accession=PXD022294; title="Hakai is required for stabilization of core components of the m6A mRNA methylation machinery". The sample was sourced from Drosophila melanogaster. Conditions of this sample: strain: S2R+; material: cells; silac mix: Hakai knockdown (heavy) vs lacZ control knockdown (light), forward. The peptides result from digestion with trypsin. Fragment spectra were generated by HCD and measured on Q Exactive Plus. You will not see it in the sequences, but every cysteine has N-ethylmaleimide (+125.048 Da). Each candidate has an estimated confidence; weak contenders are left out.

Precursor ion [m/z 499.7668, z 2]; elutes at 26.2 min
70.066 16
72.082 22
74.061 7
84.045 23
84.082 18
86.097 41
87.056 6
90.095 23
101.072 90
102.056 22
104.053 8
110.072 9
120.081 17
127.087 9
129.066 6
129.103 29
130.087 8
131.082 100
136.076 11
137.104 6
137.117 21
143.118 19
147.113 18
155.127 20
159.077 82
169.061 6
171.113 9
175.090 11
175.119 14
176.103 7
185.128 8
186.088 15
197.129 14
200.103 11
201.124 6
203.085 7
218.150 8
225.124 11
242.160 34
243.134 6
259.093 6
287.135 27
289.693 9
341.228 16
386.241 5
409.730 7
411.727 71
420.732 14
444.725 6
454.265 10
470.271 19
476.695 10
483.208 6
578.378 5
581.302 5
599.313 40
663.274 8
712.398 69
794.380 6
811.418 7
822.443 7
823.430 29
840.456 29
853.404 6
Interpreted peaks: y1 at 155.127, y2 at 242.160, y3 at 341.228, y4 at 470.271, y5 at 599.313, y6 at 712.398, y7 at 840.456, y7^2+ at 420.732, b2 at 159.077, b3 at 287.135, y1-H2O at 137.117, y5-H2O at 581.302, y7-H2O at 822.443, y7-NH3 at 823.430, y7-H2O^2+ at 411.727, a2 at 131.082, int. AQ at 200.103, int. LE-H2O at 225.124, int. LE at 243.134, int. EE at 259.093, imm V at 72.082, imm E-H2O at 84.045, imm L/I at 86.097, imm Q at 101.072, imm E at 102.056
Suggested sequence: SAQLEEVSK[+8.0142], probability 99%
Monoisotopic mass: 997.5171 Da
Error: +1.9 ppm
Share of listed intensity explained: 67%
Bond coverage: 7 of 8
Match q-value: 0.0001
Protein's organism: Drosophila melanogaster
Observed mass: 997.519 Da
Stretches of unproven order: S1-A2